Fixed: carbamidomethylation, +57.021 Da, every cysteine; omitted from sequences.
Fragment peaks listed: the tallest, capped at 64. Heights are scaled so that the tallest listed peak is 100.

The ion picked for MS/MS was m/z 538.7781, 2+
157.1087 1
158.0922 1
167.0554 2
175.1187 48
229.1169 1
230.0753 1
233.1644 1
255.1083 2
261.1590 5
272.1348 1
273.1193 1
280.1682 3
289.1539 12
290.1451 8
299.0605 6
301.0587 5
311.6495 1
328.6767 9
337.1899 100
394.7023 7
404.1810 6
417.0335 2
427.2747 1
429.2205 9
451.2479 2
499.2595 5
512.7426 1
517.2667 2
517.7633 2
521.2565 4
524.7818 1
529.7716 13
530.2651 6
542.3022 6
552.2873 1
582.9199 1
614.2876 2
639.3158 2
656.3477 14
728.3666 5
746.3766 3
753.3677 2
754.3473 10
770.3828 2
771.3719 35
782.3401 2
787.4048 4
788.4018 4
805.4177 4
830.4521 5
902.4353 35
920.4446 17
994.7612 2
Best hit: (fo)-FIDNLRDR
Conf.: good
Alternatives: none found
Molecular formula: C46H73N15O15; Precursor error: +0.5 ppm; Matched intensity: 80%; Cleavages seen: 6 of 7; Residues whose order the peaks leave open: L5-R6
Peak assignments: 157.1087 (y1-H2O) | 158.0922 (y1-NH3) | 175.1187 (y1) | 229.1169 (internal-ID) | 230.0753 (internal-DN) | 261.1590 (a2) | 272.1348 (y2-H2O) | 273.1193 (y2-NH3) | 280.1682 (y4(2+)) | 289.1539 (b2) | 290.1451 (y2) | 328.6767 (y5-NH3(2+)) | 337.1899 (y5(2+)) | 394.7023 (y6(2+)) | 404.1810 (b3) | 429.2205 (y3-NH3) | 451.2479 (y7(2+)) | 499.2595 (internal-DNLR) | 529.7716 (precursor-H2O(2+)) | 530.2651 (precursor-NH3(2+)) | 542.3022 (y4-NH3) | 656.3477 (y5-NH3) | 770.3828 (b6-NH3) | 771.3719 (y6-NH3) | 787.4048 (b6) | 788.4018 (y6) | 902.4353 (b7)

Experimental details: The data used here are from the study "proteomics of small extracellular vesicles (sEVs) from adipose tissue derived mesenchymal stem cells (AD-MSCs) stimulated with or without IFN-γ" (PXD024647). Species of origin: Homo sapiens. The sample: strain: adipose tissue-derived mesenchymal stem cells (passage 4); material: small extracellular vesicles from culture supernatant; treatment: none (control); medium: serum-free advanced DMEM with GlutaMAX; time: 48 h conditioning; extract: ultracentrifugation-enriched small extracellular vesicles, tryptic digest. enzyme=trypsin. Instrument | Q Exactive HF.